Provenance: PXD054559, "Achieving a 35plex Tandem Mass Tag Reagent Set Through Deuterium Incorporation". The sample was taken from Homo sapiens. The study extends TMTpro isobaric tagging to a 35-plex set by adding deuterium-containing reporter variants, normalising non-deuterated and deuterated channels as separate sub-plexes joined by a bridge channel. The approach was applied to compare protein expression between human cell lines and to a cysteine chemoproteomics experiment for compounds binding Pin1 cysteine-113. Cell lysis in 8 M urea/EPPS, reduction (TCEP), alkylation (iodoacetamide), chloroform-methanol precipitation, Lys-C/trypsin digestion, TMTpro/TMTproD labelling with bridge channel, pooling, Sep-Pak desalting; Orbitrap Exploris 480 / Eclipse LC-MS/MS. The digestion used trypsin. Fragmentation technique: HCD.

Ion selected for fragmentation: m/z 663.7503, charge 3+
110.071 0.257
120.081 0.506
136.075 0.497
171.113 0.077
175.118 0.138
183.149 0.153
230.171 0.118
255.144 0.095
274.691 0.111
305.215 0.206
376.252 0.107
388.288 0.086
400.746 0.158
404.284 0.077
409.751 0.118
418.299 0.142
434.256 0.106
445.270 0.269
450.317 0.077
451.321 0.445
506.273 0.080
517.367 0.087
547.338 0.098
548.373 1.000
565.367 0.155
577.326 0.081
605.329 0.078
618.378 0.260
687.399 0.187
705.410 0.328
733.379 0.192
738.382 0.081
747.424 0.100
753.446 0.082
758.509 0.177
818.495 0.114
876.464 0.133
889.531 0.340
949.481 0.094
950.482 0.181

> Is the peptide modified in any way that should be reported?
Yes, the peptide carries a TMTpro tag on the N-terminus and a TMTpro tag on K14.

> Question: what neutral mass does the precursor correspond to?
The expression (m/z − 1.00728) × 3 evaluates to 1988.229 Da.

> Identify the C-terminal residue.
K = lysine.

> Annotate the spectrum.
171.113 → int AV
274.691 → y2²⁺
305.215 → intact tag
376.252 → b1
451.321 → y1
548.373 → y2
618.378 → b3
687.399 → b4-H2O
705.410 → b4
758.509 → y4
818.495 → b5
889.531 → b6

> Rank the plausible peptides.
(+304.21)-AIESIAVAATPIPK(+304.21)
P(correct): 0.90

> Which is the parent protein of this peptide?
Dipeptidyl peptidase 1 (CTSC, P53634), residues 449 to 462.